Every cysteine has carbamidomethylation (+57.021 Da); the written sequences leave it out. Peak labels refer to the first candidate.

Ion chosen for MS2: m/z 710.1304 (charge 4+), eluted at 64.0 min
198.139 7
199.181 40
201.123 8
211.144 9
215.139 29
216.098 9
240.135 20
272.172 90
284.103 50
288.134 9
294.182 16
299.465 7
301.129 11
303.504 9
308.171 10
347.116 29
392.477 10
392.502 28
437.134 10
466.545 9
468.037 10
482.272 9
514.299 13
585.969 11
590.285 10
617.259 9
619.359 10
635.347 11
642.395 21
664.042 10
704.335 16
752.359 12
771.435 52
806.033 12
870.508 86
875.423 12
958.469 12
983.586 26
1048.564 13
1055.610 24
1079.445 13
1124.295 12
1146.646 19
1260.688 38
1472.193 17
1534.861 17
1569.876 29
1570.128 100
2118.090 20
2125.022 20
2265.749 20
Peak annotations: 272.172: y2 +PR, 514.299: y4 +LE, 642.395: y5 +K, 771.435: y6 +E, 870.508: y7 +V, 983.586: y8 +I, 1146.646: y9 +Y, 1260.688: y10 +N, 215.139: b2 +LT
Candidate peptides:
1. LTWNPPKNNGGSPITNYIVEKLEPR | fairly high, 90%
Monoisotopic mass: 2836.4872 Da
Precursor error: +1.9 ppm
Share of listed intensity explained: 34%
Order not fixed by the main ion series: L1-T2, W3-T15, L22-E23, P24-R25

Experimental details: Sample species: Schistosoma mansoni. For digestion, trypsin was used.